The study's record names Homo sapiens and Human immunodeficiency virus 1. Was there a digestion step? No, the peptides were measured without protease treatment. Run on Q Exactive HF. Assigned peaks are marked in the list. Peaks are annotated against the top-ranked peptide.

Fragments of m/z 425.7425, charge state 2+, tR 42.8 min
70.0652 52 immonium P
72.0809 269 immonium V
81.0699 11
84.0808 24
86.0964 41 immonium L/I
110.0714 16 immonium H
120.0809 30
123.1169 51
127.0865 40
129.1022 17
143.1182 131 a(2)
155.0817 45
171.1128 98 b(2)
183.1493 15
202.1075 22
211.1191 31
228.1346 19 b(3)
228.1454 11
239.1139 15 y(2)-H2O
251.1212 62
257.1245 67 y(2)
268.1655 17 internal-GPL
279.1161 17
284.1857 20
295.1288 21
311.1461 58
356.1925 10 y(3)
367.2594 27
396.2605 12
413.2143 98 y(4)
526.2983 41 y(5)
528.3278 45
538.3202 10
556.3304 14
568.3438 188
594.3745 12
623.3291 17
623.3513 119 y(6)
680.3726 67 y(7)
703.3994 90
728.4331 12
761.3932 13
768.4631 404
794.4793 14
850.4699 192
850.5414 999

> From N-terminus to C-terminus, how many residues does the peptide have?
Its length is 9 residues.

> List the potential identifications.
VAGPLGVTH
ID confidence: almost certain